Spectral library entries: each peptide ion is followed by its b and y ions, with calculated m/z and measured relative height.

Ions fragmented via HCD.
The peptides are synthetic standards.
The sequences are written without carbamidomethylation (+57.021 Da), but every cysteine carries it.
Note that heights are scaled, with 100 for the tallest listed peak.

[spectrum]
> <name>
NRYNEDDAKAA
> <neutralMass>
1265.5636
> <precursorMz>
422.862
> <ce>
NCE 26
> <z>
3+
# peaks
161.092(8.7) = y(2)+
271.151(43.7) = b(2)+
274.632(9.2) = b(4)++
289.187(32.4) = y(3)+
295.643(4.1) = y(6)++
339.154(10.1) = b(5)++
360.224(43.1) = y(4)+
434.215(27.2) = b(3)+
475.251(55.6) = y(5)+
548.258(100.0) = b(4)+
589.265(5.6) = b(10)++
590.278(44.7) = y(6)+
677.300(30.5) = b(5)+
719.321(6.9) = y(7)+
792.327(4.7) = b(6)+
978.391(6.2) = b(8)+

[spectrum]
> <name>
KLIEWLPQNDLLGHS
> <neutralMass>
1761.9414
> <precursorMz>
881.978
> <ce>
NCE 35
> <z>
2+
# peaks
242.186(13.4) = b(2)+
243.109(29.9) = y(2)+
300.130(32.4) = y(3)+
355.270(23.7) = b(3)+
413.214(15.3) = y(4)+
484.313(11.2) = b(4)+
490.743(3.0) = y(9)++
526.298(10.8) = y(5)+
641.325(6.9) = y(6)+
670.392(20.9) = b(5)+
755.368(7.7) = y(7)+
783.476(34.2) = b(6)+
883.427(2.5) = y(8)+
980.480(100.0) = y(9)+
1093.564(17.0) = y(10)+
1237.658(4.9) = b(10)+
1279.643(6.9) = y(11)+
1350.742(1.9) = b(11)+
1408.686(4.7) = y(12)+
1520.847(1.8) = b(13)+

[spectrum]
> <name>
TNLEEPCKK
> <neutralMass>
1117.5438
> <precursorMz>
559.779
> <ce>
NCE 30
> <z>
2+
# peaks
147.113(22.5) = y(1)+
216.098(100.0) = b(2)+
452.234(14.3) = y(7)++
509.255(25.8) = y(8)++
532.291(58.9) = y(4)+
661.334(26.0) = y(5)+
790.376(50.9) = y(6)+
903.460(52.8) = y(7)+

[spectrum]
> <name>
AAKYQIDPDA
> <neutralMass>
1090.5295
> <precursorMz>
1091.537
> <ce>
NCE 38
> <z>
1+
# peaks
143.081(10.4) = b(2)+
205.082(6.9) = y(2)+
271.176(31.0) = b(3)+
302.135(39.4) = y(3)+
417.162(9.9) = y(4)+
434.240(100.0) = b(4)+
562.298(28.7) = b(5)+
675.382(7.9) = b(6)+
1020.500(3.6) = y(9)+

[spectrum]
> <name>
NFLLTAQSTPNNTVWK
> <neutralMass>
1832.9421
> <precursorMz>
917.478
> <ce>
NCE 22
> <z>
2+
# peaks
147.113(22.8) = y(1)+
262.119(23.8) = b(2)+
333.192(30.8) = y(2)+
375.203(86.9) = b(3)+
488.287(35.6) = b(4)+
786.923(35.1) = y(14)++
858.447(100.0) = y(7)+
959.495(37.6) = y(8)+
1046.526(56.3) = y(9)+
1174.585(45.6) = y(10)+
1245.622(27.8) = y(11)+
1346.670(63.7) = y(12)+
1459.754(31.2) = y(13)+

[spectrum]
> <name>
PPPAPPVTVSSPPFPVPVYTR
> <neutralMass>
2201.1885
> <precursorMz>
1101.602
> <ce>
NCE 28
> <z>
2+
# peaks
175.119(4.8) = y(1)+
195.113(10.0) = b(2)+
363.203(48.5) = b(4)+
460.255(4.6) = b(5)+
635.351(10.0) = y(5)+
656.377(4.4) = b(7)+
757.424(2.9) = b(8)+
831.472(5.4) = y(7)+
856.493(2.8) = b(9)+
920.504(74.6) = y(17)++
1004.549(18.4) = y(19)++
1030.557(5.5) = b(11)+
1053.075(100.0) = y(20)++
1172.646(16.5) = y(10)+
1259.678(3.7) = y(11)+
1346.710(8.4) = y(12)+
1371.731(3.3) = b(14)+
1445.779(3.6) = y(13)+
1546.826(3.2) = y(14)+
1742.948(4.2) = y(16)+
1840.000(13.7) = y(17)+

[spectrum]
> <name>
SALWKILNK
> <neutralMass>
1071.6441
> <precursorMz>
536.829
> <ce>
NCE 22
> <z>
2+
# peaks
147.113(18.0) = y(1)+
159.076(22.8) = b(2)+
261.156(22.0) = y(2)+
272.160(30.1) = b(3)+
374.240(12.5) = y(3)+
401.253(15.4) = y(6)++
457.795(100.0) = y(7)++
458.240(15.7) = b(4)+
487.324(20.3) = y(4)+
493.313(14.3) = y(8)++
586.335(4.1) = b(5)+
615.419(35.0) = y(5)+
699.419(11.2) = b(6)+
801.498(53.3) = y(6)+
812.503(16.2) = b(7)+
914.582(17.0) = y(7)+
926.546(13.6) = b(8)+

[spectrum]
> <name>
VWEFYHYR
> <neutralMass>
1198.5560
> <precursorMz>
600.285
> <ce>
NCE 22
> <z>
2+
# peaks
175.119(5.1) = y(1)+
286.155(64.4) = b(2)+
338.182(11.5) = y(2)+
393.190(1.8) = y(5)++
415.198(21.8) = b(3)+
457.711(15.7) = y(6)++
475.241(16.2) = y(3)+
550.751(68.4) = y(7)++
562.266(4.9) = b(4)+
638.305(23.9) = y(4)+
725.329(2.3) = b(5)+
785.373(42.4) = y(5)+
862.388(5.1) = b(6)+
914.416(100.0) = y(6)+
1025.452(3.0) = b(7)+
1100.495(6.8) = y(7)+

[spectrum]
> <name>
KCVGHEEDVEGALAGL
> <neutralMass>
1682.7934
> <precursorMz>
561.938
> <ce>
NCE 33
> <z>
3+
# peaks
132.102(71.8) = y(1)+
189.123(100.0) = y(2)+
260.160(17.7) = y(3)+
289.133(1.6) = b(2)+
291.644(0.6) = b(5)++
373.245(2.0) = y(4)+
388.201(1.6) = b(3)+
420.687(2.1) = b(7)++
445.223(0.9) = b(4)+
478.201(22.7) = b(8)++
527.735(17.9) = b(9)++
582.282(3.5) = b(5)+
592.256(14.2) = b(10)++
620.767(71.5) = b(11)++
648.807(1.0) = y(13)++
656.285(95.5) = b(12)++
711.324(2.3) = b(6)+
712.827(12.7) = b(13)++
748.346(2.6) = b(14)++
776.857(1.1) = b(15)++
840.367(1.7) = b(7)+
955.394(3.6) = b(8)+
1054.462(2.1) = b(9)+
1183.505(1.4) = b(10)+
1240.526(0.5) = b(11)+
1311.563(0.7) = b(12)+

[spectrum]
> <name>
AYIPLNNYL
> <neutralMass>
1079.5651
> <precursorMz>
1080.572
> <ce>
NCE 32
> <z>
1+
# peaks
235.108(30.4) = b(2)+
295.165(9.4) = y(2)+
348.192(11.4) = b(3)+
409.208(2.5) = y(3)+
445.245(12.4) = b(4)+
523.251(8.8) = y(4)+
636.335(2.5) = y(5)+
672.372(1.9) = b(6)+
733.388(100.0) = y(6)+
786.414(2.7) = b(7)+
846.472(10.2) = y(7)+
949.478(2.3) = b(8)+

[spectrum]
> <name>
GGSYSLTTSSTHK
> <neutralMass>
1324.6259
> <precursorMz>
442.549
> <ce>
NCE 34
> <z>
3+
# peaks
115.050(33.3) = b(2)+
147.113(23.0) = y(1)+
202.082(15.9) = b(3)+
236.629(2.3) = y(4)++
280.145(7.5) = y(5)++
284.172(37.9) = y(2)+
330.669(14.2) = y(6)++
381.193(20.4) = y(7)++
385.219(16.6) = y(3)+
437.735(9.4) = y(8)++
452.178(3.8) = b(5)+
472.251(57.7) = y(4)+
481.251(23.9) = y(9)++
559.283(94.0) = y(5)+
562.783(7.8) = y(10)++
606.299(5.9) = y(11)++
660.331(97.8) = y(6)+
761.379(100.0) = y(7)+
874.463(20.6) = y(8)+
961.495(30.8) = y(9)+

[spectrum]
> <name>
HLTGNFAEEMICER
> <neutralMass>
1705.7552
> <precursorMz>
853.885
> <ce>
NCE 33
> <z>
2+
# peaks
175.119(11.5) = y(1)+
251.150(100.0) = b(2)+
304.162(2.5) = y(2)+
352.198(6.0) = b(3)+
409.219(2.3) = b(4)+
464.192(6.0) = y(3)+
523.262(6.3) = b(5)+
577.276(3.5) = y(4)+
670.331(5.0) = b(6)+
708.317(10.2) = y(5)+
741.368(2.5) = b(7)+
837.359(16.7) = y(6)+
870.410(1.4) = b(8)+
966.402(16.1) = y(7)+
1037.439(23.5) = y(8)+
1130.494(2.0) = b(10)+
1184.507(10.4) = y(9)+
1298.550(4.8) = y(10)+
1355.572(24.9) = y(11)+
1456.620(75.6) = y(12)+
1569.704(12.5) = y(13)+

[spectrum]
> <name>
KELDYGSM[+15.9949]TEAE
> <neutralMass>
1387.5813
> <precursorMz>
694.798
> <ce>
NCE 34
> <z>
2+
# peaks
148.060(100.0) = y(1)+
219.098(93.0) = y(2)+
258.145(9.4) = b(2)+
353.674(1.5) = b(6)++
371.229(23.2) = b(3)+
449.188(4.4) = y(4)+
470.708(3.5) = b(8)++
486.256(32.1) = b(4)+
521.232(7.3) = b(9)++
649.319(26.0) = b(5)+
706.341(17.7) = b(6)+
793.373(25.7) = b(7)+
940.408(18.6) = b(8)+
1041.456(14.2) = b(9)+
1170.498(11.4) = b(10)+
1241.535(2.7) = b(11)+